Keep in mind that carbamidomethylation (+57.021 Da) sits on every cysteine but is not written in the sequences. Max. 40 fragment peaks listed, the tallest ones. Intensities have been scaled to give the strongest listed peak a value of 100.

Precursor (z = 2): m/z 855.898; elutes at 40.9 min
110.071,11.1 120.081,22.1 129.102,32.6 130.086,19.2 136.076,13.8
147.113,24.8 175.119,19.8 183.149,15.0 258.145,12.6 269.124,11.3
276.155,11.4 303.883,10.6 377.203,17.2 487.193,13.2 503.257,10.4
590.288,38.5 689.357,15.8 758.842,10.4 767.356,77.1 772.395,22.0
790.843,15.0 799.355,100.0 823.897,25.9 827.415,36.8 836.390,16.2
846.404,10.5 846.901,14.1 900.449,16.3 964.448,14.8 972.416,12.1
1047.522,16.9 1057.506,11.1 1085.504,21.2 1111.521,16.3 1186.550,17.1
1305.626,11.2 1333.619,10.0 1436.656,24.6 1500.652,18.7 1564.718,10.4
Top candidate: IPGNW(diox)FQM(ox)VSAQER, probability 85%
Mods: dioxidation on W5 and oxidation on M8; Molecular formula: C74H111N21O24S; Monoisotopic mass: 1709.7832 Da; Cleavages seen: 9 of 13; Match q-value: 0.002; Protein match: Filamin-C (FLNC, Q14315); Protein positions: 2160-2173; Organism: Homo sapiens; Precursor neutral mass: 1709.781 Da
Peak assignments:
F immonium	120.081
y1	175.119
a2	183.149
int VSA	258.145
int PGN	269.124
int PGNW(diox)	487.193
y4	503.257
y5	590.288
y6	689.357
y13-CH4SO++	767.356
y7-CH4SO	772.395
y13-NH3++	790.843
y13++	799.355
precursor-CH4SO++	823.897
y7	836.390
y8-CH4SO	900.449
y8	964.448
y9-CH4SO	1047.522
b9-CH4SO	1057.506
y9	1111.521
y12-CH4SO	1436.656
y12	1500.652

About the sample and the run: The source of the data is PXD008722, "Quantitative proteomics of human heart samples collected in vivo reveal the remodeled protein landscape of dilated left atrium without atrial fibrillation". The sample was taken from Homo sapiens. Conditions of this sample: material: right atrium biopsy; clinical group: mitral valve regurgitation; fraction: 5. The sample was digested using trypsin. The instrument in this experiment was Q Exactive; ions were fragmented by HCD.